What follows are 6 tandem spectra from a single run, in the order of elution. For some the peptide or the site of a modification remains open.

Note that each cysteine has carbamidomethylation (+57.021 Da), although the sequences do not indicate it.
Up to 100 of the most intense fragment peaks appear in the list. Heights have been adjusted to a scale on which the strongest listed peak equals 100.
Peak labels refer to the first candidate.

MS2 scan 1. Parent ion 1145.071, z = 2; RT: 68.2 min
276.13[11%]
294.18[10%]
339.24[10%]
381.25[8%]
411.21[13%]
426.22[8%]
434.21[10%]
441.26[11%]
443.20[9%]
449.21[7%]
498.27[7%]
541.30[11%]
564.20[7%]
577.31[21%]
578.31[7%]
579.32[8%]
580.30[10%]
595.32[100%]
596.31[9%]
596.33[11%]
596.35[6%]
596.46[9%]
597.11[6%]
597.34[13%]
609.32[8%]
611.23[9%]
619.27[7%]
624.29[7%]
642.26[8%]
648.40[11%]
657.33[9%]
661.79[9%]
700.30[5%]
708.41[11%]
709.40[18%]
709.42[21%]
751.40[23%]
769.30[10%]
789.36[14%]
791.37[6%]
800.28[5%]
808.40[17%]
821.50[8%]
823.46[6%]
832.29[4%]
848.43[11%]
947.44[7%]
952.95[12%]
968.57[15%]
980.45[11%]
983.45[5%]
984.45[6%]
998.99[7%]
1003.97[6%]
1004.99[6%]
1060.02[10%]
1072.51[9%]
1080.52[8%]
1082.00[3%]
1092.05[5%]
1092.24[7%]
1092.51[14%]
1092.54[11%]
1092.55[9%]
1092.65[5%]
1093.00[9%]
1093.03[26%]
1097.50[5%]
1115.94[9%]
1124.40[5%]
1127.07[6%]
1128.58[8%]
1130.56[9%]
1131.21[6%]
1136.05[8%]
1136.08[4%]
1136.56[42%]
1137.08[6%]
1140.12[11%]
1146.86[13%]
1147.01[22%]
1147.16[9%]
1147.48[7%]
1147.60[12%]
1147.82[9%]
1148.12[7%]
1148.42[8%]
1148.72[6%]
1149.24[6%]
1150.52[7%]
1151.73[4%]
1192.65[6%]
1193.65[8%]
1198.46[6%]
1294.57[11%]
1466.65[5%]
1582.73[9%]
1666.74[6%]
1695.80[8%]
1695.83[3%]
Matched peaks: 294.18 -> y2 +FK; 441.26 -> y3 +F; 498.27 -> y4 +G; 595.32 -> y5 +P; 708.41 -> y6 +L; 821.50 -> y7 +L; 968.57 -> y8 +F; 1192.65 -> y10 +SH; 1060.02 -> y19(2+); 983.45 -> b10; 1097.50 -> b11 +N; 791.37 -> b15(2+); 578.31 -> y5-NH3; 1136.05 -> precursor-H2O(2+); 1136.56 -> precursor-NH3(2+); 984.45 -> b10 isotope; 1193.65 -> y10 isotope
Possible peptides:
1) AVVTSSDDAHNSHFLLPGFFK - 99%

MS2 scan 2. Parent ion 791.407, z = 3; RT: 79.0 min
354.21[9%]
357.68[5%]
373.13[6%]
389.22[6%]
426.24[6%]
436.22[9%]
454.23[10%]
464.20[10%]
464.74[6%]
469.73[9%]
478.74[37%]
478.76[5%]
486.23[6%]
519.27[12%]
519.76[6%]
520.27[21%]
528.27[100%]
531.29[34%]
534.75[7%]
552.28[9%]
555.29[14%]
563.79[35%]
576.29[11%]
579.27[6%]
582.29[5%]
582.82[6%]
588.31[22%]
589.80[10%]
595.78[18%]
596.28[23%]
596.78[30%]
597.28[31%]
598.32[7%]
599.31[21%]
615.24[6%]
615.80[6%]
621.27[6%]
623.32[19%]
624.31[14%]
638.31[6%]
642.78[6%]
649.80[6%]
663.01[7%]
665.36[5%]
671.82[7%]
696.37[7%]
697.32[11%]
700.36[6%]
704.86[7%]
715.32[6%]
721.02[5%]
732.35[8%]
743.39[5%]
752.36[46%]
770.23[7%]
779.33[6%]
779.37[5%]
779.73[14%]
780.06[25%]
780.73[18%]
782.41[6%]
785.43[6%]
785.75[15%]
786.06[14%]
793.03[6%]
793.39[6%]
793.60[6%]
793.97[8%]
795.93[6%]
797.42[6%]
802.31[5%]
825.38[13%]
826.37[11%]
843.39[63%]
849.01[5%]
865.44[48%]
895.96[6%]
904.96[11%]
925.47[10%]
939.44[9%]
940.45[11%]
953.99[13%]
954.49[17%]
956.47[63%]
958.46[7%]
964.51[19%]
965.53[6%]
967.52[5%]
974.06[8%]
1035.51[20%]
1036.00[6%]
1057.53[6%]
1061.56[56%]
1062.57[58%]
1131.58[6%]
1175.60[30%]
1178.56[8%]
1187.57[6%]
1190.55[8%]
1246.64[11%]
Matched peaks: 389.22 -> y4; 552.28 -> y5 +Y; 623.32 -> y6 +A; 752.36 -> y7 +E; 865.44 -> y8 +L; 964.51 -> y9 +V; 1061.56 -> y10 +P; 531.29 -> y10(2+); 1175.60 -> y11 +N; 588.31 -> y11(2+); 1246.64 -> y12 +A; 715.32 -> b6; 843.39 -> b7 +Q; 956.47 -> b8 +I; 454.23 -> b4-NH3; 582.29 -> b5-H2O; 697.32 -> b6-H2O; 825.38 -> b7-H2O; 939.44 -> b8-NH3; 940.45 -> b8-NH3 isotope; 1062.57 -> y10 isotope
Possible peptides:
1) QQTLEDQIVAANPVLEAYGNAK - 99%

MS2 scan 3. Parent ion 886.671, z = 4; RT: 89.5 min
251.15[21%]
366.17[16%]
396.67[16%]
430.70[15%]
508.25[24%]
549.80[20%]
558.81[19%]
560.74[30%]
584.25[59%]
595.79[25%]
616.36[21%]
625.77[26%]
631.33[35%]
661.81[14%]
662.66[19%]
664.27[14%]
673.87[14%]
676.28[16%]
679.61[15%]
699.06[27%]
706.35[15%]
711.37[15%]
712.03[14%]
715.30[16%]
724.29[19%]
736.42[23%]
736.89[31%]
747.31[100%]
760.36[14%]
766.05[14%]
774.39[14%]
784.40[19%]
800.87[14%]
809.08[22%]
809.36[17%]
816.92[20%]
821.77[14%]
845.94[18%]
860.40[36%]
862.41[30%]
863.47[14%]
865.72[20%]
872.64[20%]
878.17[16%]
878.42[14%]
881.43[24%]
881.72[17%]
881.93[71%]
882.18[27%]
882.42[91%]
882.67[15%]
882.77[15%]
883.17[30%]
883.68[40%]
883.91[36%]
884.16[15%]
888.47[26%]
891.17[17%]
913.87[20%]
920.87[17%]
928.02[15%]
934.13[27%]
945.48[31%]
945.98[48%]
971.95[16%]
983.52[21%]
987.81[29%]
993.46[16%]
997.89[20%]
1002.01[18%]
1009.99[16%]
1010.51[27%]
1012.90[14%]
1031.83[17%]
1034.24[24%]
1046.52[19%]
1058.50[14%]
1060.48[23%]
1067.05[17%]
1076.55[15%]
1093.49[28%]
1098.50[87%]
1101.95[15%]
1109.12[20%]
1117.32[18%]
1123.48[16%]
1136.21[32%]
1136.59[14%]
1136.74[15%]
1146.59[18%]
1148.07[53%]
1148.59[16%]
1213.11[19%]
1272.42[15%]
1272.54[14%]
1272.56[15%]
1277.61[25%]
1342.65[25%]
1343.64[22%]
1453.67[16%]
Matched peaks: 558.81 -> y9(2+); 736.89 -> y12(2+) +QDL; 816.92 -> y13(2+) +C; 881.43 -> y14(2+) +E; 945.48 -> y15(2+) +K; 1009.99 -> y16(2+) +E; 711.37 -> y17(3+) +L; 1148.07 -> y18(2+) +Y; 1342.65 -> y21(2+) +MEE; 1098.50 -> y26(3+); 1136.21 -> y27(3+) +L; 251.15 -> b2 +HL; 366.17 -> b3 +D; 747.31 -> b6 +SM[+15.9949]F; 860.40 -> b7 +I; 430.70 -> b7(2+); 560.74 -> b9(2+) +ME; 549.80 -> y9-H2O(2+); 882.18 -> precursor-H2O(4+); 882.42 -> precursor-NH3(4+); 882.67 -> precursor-NH3(4+) isotope; 945.98 -> y15(2+) isotope
Possible peptides:
1) HLDSM[+15.9949]FIMEEYLEKECQDLDYTIVRPPR - 99%

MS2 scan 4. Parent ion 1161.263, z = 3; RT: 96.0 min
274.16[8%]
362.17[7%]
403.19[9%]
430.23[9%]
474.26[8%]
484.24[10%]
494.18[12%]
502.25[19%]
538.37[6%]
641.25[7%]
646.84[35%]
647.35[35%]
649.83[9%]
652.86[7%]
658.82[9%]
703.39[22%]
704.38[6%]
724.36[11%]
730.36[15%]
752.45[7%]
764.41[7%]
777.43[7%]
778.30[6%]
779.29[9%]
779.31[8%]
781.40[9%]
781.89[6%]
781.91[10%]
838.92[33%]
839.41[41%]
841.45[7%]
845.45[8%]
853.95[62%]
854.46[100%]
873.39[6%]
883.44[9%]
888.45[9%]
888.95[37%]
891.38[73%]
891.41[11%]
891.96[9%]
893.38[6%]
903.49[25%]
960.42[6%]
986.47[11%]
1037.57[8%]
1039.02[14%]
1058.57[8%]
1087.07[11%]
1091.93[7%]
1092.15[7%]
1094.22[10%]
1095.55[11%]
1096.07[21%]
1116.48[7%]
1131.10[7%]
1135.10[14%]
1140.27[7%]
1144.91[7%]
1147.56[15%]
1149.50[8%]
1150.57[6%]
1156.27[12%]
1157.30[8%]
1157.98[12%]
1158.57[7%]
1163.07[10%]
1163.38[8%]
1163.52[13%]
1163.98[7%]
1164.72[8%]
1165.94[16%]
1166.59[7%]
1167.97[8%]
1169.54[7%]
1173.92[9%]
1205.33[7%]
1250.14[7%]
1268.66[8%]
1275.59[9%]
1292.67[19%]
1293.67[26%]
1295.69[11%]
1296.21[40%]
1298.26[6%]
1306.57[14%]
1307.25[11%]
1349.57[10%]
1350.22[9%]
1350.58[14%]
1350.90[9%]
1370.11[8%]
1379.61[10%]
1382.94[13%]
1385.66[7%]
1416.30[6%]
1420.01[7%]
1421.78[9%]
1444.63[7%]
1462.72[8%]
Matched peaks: 1037.57 -> y9; 1292.67 -> y12 +PGT; 646.84 -> y12(2+); 703.39 -> y13(2+) +L; 853.95 -> y16(2+) +PGF; 903.49 -> y17(2+) +V; 1296.21 -> y24(2+); 494.18 -> b4; 641.25 -> b5 +F; 778.30 -> b6 +H; 891.38 -> b7 +I; 1462.72 -> b12; 781.40 -> b13(2+) +V; 838.92 -> b14(2+) +D; 888.45 -> b15(2+) +V; 1039.02 -> b18(2+) +PGF; 1095.55 -> b19(2+) +L; 845.45 -> y16-NH3(2+); 873.39 -> b7-H2O; 1135.10 -> b20-H2O(2+); 647.35 -> y12(2+) isotope; 781.91 -> b13(2+) isotope; 839.41 -> b14(2+) isotope; 854.46 -> y16(2+) isotope; 1293.67 -> y12 isotope
Possible peptides:
1) FCDAFHIPIITFVDVPGFLPGTAQEHNGIIR - 90%

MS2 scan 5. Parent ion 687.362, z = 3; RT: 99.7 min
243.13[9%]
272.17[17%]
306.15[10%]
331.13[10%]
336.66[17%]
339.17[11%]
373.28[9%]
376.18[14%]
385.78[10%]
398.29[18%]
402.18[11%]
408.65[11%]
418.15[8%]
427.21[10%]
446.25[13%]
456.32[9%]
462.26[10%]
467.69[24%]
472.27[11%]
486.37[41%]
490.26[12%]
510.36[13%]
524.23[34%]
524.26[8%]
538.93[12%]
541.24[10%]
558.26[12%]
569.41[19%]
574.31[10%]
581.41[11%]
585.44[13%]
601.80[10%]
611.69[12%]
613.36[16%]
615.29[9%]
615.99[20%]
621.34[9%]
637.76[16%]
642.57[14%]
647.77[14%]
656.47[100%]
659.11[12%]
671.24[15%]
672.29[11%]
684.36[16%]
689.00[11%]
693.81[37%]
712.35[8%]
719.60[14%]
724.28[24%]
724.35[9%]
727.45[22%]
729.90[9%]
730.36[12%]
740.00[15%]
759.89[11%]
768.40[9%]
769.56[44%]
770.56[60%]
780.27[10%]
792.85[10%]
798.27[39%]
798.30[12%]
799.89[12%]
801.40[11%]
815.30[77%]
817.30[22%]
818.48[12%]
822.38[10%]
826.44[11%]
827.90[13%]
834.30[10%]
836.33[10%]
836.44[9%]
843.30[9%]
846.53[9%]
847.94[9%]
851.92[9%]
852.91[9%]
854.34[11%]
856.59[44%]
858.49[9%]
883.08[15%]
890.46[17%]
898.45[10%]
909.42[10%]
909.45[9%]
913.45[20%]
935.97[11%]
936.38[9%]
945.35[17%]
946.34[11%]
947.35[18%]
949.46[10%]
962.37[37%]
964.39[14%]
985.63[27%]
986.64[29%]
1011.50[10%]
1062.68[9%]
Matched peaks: 373.28 -> y3 +LLK; 486.37 -> y4 +L; 585.44 -> y5 +V; 656.47 -> y6 +A; 769.56 -> y7 +L; 856.59 -> y8 +S; 985.63 -> y9 +E; 815.30 -> b7; 962.37 -> b8 +F; 798.27 -> b7-NH3; 945.35 -> b8-NH3; 693.81 -> b12-H2O(2+); 986.64 -> y9 isotope
Possible peptides:
1) [-17.0265]-QKDGENCFIESLAVLLLK - 99%

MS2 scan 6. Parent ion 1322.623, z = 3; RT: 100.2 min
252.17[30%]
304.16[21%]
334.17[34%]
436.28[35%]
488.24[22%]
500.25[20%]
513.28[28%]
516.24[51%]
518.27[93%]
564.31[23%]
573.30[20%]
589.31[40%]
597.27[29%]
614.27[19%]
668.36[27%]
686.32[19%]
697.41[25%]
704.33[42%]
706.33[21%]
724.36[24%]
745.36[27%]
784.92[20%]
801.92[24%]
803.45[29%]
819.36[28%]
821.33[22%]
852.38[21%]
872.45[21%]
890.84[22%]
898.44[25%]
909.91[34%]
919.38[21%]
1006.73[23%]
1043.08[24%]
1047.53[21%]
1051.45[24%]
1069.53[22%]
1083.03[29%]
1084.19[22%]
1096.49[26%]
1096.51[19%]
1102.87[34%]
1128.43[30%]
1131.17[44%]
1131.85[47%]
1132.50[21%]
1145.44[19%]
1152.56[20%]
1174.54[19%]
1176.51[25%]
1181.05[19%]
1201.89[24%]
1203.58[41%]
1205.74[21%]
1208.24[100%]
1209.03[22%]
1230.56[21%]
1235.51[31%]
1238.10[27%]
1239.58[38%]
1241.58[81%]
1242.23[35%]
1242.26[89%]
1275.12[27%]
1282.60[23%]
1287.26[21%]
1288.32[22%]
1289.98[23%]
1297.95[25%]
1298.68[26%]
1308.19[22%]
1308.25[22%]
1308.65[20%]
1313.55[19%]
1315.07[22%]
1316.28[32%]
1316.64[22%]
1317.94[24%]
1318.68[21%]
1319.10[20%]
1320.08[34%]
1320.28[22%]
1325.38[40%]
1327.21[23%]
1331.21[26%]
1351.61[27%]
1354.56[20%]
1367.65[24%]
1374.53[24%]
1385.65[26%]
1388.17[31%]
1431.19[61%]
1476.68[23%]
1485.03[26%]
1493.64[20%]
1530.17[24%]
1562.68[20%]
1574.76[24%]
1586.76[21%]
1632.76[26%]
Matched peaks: 513.28 -> y4; 745.36 -> y6 +TM; 909.91 -> y14(2+); 1238.10 -> y20(2+); 518.27 -> b5; 589.31 -> b6 +A; 704.33 -> b7 +D; 819.36 -> b8 +D; 500.25 -> b5-H2O; 686.32 -> b7-H2O; 1316.64 -> precursor-H2O(3+)
Possible peptides:
1) MITTAADDSSLSQAVATLEELDWCLEQLETMQTHK - 60%

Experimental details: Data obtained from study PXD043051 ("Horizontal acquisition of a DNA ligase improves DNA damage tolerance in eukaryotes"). The sample comes from Adineta vaga. Digestion was done with trypsin. Acquired on timsTOF Pro.